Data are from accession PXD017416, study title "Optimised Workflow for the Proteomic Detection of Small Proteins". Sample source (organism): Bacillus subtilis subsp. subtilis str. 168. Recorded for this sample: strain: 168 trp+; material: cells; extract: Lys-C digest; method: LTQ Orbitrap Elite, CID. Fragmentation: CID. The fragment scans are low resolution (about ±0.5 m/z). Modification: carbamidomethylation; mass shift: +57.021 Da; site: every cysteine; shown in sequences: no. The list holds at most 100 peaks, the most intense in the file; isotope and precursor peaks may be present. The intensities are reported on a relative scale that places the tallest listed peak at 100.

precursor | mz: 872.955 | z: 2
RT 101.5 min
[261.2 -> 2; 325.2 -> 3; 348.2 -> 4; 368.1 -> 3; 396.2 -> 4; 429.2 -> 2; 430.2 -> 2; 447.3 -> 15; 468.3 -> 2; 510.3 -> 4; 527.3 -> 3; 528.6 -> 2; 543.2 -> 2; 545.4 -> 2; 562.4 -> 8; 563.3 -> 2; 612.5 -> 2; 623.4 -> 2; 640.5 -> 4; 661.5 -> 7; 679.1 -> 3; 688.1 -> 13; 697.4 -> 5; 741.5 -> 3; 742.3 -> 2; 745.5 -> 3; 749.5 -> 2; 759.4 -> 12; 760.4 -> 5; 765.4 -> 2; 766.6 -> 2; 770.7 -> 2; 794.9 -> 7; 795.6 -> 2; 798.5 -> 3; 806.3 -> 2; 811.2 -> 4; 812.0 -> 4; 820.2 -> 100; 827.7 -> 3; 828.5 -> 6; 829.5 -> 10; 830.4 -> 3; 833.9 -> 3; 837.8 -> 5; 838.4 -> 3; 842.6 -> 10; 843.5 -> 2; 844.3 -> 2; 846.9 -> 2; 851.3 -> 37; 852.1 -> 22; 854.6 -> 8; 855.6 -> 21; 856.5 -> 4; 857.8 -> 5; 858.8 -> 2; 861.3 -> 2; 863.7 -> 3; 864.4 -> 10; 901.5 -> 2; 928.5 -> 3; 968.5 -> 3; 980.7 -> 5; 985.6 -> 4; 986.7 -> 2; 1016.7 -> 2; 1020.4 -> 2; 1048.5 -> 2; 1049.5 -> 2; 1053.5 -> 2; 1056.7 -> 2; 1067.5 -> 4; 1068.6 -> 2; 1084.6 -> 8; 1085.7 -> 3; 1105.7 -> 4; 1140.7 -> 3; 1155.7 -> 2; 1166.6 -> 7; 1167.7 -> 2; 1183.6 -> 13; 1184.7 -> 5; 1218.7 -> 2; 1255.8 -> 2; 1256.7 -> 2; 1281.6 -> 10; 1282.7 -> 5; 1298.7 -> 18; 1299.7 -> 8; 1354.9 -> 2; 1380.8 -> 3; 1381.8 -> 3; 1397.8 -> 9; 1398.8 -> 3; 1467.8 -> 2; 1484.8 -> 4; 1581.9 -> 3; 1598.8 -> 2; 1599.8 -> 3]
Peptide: (carb)-IVDRIGCQVVDVSNK
Probability correct: 90%
Mods: carbamylation on the N-terminus | Chemical formula: C72H125N23O25S | Monoisotopic mass: 1743.8938 Da | Explained intensity: 37% | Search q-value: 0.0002 | From protein: Putative pyruvate, phosphate dikinase regulatory protein (yqfL, P54470) | Precursor neutral mass: 1743.895 Da | Stretches of unproven order: I1-V2, C7-Q8, N14-K15
Peak identities:
ion	m/z
b(11)	1298.7
y(4)	447.3
y(12)^2+	688.1
b(10)	1183.6
a(7)	829.5
b(11)-NH3	1281.6
b(12)	1397.8
b(11) M+1	1299.7
y(5)	562.4
b(9)	1084.6
b(10)-NH3	1166.6
y(6)	661.5
b(10) M+1	1184.7
b(6)	697.4
b(11)-NH3 M+1	1282.7
b(5)	640.5
b(8)	985.6
y(10)	1105.7
y(3)	348.2
b(9)-NH3	1067.5
b(4)-NH3	510.3
b(13)	1484.8
b(12)-NH3	1380.8
b(12) M+1	1398.8
b(9) M+1	1085.7
b(8)-NH3	968.5
y(13)^2+	745.5
b(4)	527.3
b(12)-NH3 M+1	1381.8
b(14)-NH3	1581.9
b(9)-NH3 M+1	1068.6
b(13)-NH3	1467.8
b(10)-NH3 M+1	1167.7
y(9)	1048.5
a(10)	1155.7
b(8) M+1	986.7
b(5)-NH3	623.4
y(5) M+1	563.3
y(2)	261.2
y(9) M+1	1049.5